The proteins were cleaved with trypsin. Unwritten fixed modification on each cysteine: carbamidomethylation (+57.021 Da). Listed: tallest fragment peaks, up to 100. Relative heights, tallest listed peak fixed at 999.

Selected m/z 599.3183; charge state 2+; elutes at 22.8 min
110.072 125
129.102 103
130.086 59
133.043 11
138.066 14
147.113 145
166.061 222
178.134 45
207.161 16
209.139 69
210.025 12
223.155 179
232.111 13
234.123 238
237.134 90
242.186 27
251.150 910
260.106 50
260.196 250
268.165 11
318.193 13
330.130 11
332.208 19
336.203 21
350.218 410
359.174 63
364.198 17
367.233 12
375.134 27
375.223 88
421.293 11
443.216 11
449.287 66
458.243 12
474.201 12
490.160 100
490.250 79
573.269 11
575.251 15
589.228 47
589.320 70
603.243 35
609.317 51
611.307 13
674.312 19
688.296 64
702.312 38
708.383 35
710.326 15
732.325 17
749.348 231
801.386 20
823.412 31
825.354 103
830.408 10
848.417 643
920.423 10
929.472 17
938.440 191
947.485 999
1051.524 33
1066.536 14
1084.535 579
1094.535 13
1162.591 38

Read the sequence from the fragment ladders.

The precursor is at m/z 599.3183, its charge is 2+, and its neutral mass is 1196.622 Da.

y series | from C-terminus | start H2O + H+ (19.018):
y1 147.113: +128.095 = K
y2 260.196: +113.083 = L/I
y3 375.223: +115.027 = D
y4 490.250: +115.027 = D
y5 589.320: +99.070 = V
y6 749.348: +160.028 = C(+57.02)
y7 848.417: +99.069 = V
y8 947.485: +99.068 = V
y9 1084.535: +137.050 = H
What is left from the last y ion to MH+: 113.09 = L/I

b series, read from the N-terminus, beginning at a proton (1.007):
b2 251.150: +250.143 = perhaps H + L/I (order unknown)
b3 350.218: +99.068 = V
b4 449.287: +99.069 = V
b5 609.317: +160.030 = C(+57.02)
b6 708.383: +99.066 = V
b7 823.412: +115.029 = D
b8 938.440: +115.028 = D
b9 1051.524: +113.084 = L/I
Step from the final b ion to the whole peptide (MH+ - H2O): 128.09 = K

Spectrum assigned to LHVVCVDDLK (calc. 1196.622 Da). Note that the steps do not separate L from I.

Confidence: very high, 99%
Peak labels:
* 947.49 = y8
* 251.15 = b2
* 848.42 = y7
* 1084.54 = y9
* 350.22 = b3
* 260.20 = y2
* 749.35 = y6
* 938.44 = b8
* 223.16 = a2
* 147.11 = y1
* 110.07 = imm H
* 129.10 = y1-H2O
* 490.16 = CVDD internal
* 237.13 = HV internal
* 375.22 = y3
* 490.25 = y4
* 589.32 = y5
* 209.14 = HV-CO internal
* 449.29 = b4
* 359.17 = VVC internal
* 130.09 = y1-NH3
* 609.32 = b5
* 260.11 = VC internal
* 708.38 = b6
* 1051.52 = b9
* 823.41 = b7
* 242.19 = y2-H2O
* 375.13 = CVD internal
* 336.20 = HVV internal
* 332.21 = b3-H2O
* 732.33 = y6-NH3
* 929.47 = y8-H2O
* 1066.54 = y9-H2O
* 232.11 = VC-CO internal
* 474.20 = VCVD internal
* 458.24 = VVCV internal
* 133.04 = imm C(cam)
* 443.22 = VDDL internal
* 421.29 = a4
* 330.13 = VDD internal
* 920.42 = b8-H2O
* 830.41 = y7-H2O